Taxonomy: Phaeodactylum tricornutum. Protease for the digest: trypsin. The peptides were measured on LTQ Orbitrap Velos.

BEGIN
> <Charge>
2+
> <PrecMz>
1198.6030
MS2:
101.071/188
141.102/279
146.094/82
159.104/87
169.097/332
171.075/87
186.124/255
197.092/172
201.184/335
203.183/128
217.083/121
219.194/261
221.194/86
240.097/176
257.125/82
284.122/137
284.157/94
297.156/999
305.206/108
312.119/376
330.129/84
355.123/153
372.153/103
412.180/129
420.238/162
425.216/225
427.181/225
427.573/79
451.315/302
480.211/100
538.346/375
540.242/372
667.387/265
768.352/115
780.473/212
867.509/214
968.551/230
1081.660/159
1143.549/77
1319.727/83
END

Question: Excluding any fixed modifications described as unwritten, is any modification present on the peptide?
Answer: Yes. Mods: acetylation on the N-terminus and an iTRAQ 8-plex tag on K19.

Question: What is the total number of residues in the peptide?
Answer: Its length is 19 residues.

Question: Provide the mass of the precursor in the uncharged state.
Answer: By the relation M = (m/z − 1.00728) × 2, M is 2395.191 Da.

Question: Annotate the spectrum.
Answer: [(451.32, "y1"), (538.35, "y2"), (667.39, "y3"), (780.47, "y4"), (867.51, "y5"), (968.55, "y6"), (330.13, "b3"), (427.18, "b4"), (197.09, "b2-18"), (312.12, "b3-18"), (480.21, "b5-18"), (284.12, "internal-DPA"), (297.16, "internal-PAQ"), (412.18, "internal-DPAQ"), (540.24, "internal-PAQQD"), (101.07, "Q immonium")]

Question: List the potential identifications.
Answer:
1. [Acetyl]-ATDPAQQDLDAFLTSIESK[iTRAQ8plex]	0.99

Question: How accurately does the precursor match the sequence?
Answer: The calculated m/z equals 1198.6104; accordingly, the error equals -6.1 ppm.

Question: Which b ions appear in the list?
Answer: b3 and b4.

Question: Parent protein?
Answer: Uncharacterized protein (PHATR_43921, B5Y4S3), residues 2 to 20.

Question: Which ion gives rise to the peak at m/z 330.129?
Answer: It is b3 at m/z 330.129: the first 3 residues (ATD), charge 1+.